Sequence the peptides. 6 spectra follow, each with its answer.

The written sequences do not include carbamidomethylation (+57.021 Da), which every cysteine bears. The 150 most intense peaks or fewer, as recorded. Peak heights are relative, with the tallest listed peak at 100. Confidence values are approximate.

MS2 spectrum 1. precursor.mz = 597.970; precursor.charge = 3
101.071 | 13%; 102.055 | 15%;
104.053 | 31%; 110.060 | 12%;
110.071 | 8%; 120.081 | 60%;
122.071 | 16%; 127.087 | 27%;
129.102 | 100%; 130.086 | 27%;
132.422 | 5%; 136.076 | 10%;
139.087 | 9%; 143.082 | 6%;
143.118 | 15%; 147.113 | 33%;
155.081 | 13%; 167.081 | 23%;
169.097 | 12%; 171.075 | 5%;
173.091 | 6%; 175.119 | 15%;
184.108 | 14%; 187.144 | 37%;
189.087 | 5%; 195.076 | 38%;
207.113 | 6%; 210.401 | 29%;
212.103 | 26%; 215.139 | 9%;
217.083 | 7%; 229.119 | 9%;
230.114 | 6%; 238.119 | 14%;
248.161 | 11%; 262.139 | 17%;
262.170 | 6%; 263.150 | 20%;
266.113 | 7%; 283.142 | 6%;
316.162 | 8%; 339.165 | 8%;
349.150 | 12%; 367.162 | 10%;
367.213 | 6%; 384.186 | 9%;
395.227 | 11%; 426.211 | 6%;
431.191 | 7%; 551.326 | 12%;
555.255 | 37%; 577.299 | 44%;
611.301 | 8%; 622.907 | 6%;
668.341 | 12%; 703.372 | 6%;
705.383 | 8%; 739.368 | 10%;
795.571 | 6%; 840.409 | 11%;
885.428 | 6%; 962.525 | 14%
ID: [+26.0157]-QGATLDSMSGLKPAFDK - 85%
Protein's organism: Cupriavidus necator
Labelled peaks: imm Q 101.071, imm M 104.053, imm F 120.081, a1 127.087, y1-18 129.102, y1-17 130.086, y1 147.113, b1 155.081, a2 184.108, b2-17 195.076, b2 212.103, GAT internal 230.114, y2 262.139, b3-17 266.113, b3 283.142, b4-17 367.162, b4 384.186, PAFD internal 431.191, y5 577.299, y6 705.383, y9 962.525

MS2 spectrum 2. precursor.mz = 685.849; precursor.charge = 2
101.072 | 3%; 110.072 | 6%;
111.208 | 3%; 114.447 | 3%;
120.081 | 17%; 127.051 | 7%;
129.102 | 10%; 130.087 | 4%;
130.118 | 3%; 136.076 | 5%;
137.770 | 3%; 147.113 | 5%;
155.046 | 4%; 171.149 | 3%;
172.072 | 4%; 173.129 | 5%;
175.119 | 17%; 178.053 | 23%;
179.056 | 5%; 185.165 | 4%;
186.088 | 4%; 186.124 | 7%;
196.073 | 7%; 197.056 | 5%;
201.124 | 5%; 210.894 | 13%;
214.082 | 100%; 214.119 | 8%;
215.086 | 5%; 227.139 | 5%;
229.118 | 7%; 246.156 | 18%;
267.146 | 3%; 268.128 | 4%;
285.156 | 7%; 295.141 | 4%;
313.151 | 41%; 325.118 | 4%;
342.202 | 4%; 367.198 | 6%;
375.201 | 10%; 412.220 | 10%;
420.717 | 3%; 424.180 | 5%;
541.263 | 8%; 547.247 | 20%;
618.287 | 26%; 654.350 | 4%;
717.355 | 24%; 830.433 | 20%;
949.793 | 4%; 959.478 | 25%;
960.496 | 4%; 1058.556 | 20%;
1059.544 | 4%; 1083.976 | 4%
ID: [+42.0106]-GNVVELVAGDEAR - 85%
Protein's organism: Cupriavidus necator
Labelled peaks: y1 175.119, a2 186.088, NV-28 internal 186.124, b2-18 196.073, b2-17 197.056, VE-28 internal 201.124, b2 214.082, NV internal 214.119, b2 13C 215.086, VE internal 229.118, y2 246.156, a3 285.156, b3-18 295.141, b3 313.151, VEL internal 342.202, y3 375.201, b4 412.220, b5 541.263, y5 547.247, y6 618.287, b6 654.350, y7 717.355, y8 830.433, y9 959.478, y10 1058.556

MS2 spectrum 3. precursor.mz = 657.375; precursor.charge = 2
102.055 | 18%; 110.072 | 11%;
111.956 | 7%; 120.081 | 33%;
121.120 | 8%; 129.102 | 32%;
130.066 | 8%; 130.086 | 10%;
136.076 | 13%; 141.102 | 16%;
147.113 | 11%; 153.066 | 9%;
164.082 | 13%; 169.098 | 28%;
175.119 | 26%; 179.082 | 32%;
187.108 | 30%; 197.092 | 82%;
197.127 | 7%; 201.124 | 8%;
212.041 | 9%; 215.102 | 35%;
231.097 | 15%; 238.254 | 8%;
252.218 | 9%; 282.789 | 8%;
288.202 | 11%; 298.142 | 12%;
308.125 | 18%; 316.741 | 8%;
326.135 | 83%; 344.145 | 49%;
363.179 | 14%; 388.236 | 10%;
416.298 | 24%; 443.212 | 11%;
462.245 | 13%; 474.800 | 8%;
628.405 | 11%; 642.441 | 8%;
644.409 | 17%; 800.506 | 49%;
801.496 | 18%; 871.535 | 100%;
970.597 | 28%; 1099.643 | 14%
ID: [+42.0106]-ATEVAGVIDKIR - 85%
Protein's organism: Cupriavidus necator
Labelled peaks: imm E 102.055, y1 175.119, a2 187.108, b2-18 197.092, b2 215.102, TE internal 231.097, y2 288.202, b3-18 326.135, b3 344.145, y3 416.298, b4 443.212, y5 644.409, y7 800.506, y8 871.535, y9 970.597, y10 1099.643

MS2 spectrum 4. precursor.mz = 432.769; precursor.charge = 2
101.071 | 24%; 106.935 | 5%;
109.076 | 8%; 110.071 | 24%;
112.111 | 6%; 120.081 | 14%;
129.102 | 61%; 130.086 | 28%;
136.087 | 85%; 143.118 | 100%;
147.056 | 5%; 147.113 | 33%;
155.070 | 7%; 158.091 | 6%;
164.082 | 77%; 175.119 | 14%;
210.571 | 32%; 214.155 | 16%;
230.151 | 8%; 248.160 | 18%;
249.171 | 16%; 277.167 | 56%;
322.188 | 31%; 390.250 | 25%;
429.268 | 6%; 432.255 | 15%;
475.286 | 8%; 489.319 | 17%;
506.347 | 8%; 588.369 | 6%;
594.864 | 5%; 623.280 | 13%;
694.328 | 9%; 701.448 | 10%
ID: [+26.0157]-HLIVQTK - 90%
Protein's organism: Cupriavidus necator
Labelled peaks: imm Q 101.071, imm H 110.071, y1-18 129.102, y1-17 130.086, a1 136.087, y1 147.113, b1 164.082, y2-18 230.151, y2 248.160, a2 249.171, b2 277.167, b3 390.250, y4 475.286, b4 489.319, y5 588.369

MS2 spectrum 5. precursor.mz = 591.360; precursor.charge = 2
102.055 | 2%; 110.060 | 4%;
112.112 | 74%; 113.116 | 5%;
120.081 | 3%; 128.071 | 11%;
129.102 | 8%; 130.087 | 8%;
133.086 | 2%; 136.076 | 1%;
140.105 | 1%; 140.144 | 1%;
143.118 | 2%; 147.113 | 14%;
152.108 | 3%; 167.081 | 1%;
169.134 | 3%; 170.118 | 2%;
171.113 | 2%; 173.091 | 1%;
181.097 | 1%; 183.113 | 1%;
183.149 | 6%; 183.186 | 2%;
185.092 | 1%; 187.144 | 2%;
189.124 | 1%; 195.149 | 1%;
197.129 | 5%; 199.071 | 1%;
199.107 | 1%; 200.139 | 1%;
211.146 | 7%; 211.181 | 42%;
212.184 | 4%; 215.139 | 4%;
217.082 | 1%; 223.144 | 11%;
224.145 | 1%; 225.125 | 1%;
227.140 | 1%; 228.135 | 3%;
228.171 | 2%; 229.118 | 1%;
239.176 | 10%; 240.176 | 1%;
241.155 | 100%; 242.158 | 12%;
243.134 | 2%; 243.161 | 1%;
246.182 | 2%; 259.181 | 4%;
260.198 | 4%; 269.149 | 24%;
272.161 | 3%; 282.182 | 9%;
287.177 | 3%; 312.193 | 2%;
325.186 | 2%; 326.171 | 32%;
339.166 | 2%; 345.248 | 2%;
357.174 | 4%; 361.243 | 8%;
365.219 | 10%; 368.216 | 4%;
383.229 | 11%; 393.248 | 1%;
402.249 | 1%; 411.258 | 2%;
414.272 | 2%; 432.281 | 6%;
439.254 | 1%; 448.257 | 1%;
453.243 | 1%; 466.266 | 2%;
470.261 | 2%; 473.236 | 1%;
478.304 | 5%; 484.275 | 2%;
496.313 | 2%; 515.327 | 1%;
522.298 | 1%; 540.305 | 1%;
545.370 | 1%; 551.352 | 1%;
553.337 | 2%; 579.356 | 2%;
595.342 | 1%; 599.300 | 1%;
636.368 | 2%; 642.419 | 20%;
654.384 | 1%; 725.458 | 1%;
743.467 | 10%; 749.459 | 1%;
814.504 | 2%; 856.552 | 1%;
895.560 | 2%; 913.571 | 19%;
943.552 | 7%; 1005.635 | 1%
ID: [+26.0157]-ELGLTPLATIK - 90%
Protein's organism: Cupriavidus necator
Labelled peaks: imm E 102.055, a1 128.071, y1-18 129.102, y1-17 130.087, LG-28 internal 143.118, y1 147.113, LG internal 171.113, AT internal 173.091, TP-18 internal 181.097, PL-28 internal 183.149, LT-28 internal 187.144, LT-18 internal 197.129, TP internal 199.107, PL internal 211.146, LT internal 215.139, a2 241.155, a2 13C 242.158, a2 13C2 243.161, y2 260.198, b2 269.149, GLT internal 272.161, PLA internal 282.182, LTP internal 312.193, b3 326.171, y3 361.243, TPLA internal 383.229, a4 411.258, y4-18 414.272, y4 432.281, b4 439.254, PLATI internal 496.313, b5-18 522.298, b5 540.305, y5 545.370, y6 642.419, y7-18 725.458, y7 743.467, y8 856.552, y9-18 895.560, y9 913.571

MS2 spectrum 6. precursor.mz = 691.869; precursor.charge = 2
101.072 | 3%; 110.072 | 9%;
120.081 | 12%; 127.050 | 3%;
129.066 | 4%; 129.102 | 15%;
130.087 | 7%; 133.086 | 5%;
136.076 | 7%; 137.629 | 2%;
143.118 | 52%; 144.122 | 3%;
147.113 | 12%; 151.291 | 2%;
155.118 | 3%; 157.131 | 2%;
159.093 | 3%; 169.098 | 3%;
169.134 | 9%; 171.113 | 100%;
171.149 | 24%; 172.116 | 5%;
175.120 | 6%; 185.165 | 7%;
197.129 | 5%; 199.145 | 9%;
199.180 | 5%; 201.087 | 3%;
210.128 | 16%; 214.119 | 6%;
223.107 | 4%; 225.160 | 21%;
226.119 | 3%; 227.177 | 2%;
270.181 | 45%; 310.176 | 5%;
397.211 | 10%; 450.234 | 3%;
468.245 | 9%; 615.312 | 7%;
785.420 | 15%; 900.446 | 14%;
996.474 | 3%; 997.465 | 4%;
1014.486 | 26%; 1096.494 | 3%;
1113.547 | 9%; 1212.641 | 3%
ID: VAVVNN[+0.9840]GLFASYK - 99%
Protein's organism: Cupriavidus necator
Labelled peaks: imm F 120.081, y1-18 129.102, y1-17 130.087, imm Y 136.076, a2 143.118, a2 13C 144.122, y1 147.113, b2 171.113, VV-28 internal 171.149, b2 13C 172.116, VV internal 199.145, VN internal 214.119, b3 270.181, y2 310.176, y3 397.211, y4-18 450.234, y4 468.245, y5 615.312, y7 785.420, y8 900.446, y9-18 996.474, y9-17 997.465, y9 1014.486, y10 1113.547

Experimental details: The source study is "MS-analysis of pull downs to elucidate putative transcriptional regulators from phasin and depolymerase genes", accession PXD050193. Organism: Cupriavidus necator H16. Digestion protease: trypsin. Spectra from Q Exactive HF. Processing: isotope clusters collapsed and converted to charge 1; other peaks left as measured.